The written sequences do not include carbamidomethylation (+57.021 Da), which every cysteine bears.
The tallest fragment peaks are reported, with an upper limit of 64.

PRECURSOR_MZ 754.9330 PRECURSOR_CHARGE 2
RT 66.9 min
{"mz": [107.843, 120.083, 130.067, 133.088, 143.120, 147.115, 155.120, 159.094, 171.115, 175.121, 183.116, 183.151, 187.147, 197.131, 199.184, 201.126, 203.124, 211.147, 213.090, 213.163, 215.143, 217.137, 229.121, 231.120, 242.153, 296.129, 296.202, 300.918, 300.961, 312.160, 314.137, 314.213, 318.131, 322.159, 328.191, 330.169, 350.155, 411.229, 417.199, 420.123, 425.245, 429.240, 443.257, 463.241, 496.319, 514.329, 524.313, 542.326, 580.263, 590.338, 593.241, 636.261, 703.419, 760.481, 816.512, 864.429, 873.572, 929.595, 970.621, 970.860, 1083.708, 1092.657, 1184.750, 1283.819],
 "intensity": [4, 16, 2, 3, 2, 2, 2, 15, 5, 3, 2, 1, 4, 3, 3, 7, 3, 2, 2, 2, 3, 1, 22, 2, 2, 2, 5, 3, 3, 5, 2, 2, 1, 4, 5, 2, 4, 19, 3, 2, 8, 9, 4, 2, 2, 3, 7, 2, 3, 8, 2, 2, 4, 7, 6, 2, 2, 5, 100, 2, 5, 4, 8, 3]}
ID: VMWYIILPQAFK
Reliability: 99%
Modified residues: none | Elemental formula: C76H113N15O15S | Mass error: +16.8 ppm | Neutral mass: 1507.851 Da | Order not fixed by the main ion series: V1-M2, P8-F11
Ions assigned: 120.08 (immonium F); 159.09 (immonium W); 590.34 (y5); 816.51 (y7); 929.60 (y8); 703.42 (y6); 1092.66 (y9); 203.12 (a2); 417.20 (b3); 580.26 (b4); 231.12 (b2); 147.12 (y1)

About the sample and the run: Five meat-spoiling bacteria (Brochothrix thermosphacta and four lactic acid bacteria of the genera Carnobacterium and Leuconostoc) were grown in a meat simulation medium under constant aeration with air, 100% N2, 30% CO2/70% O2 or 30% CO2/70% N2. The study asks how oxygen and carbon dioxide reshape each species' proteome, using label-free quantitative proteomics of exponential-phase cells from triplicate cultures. Conditions of this sample: material: bacterial cells; medium: meat simulation medium; time: exponential growth phase. The digest was prepared with trypsin. Fragment spectra were generated by HCD and measured on Q Exactive HF-X.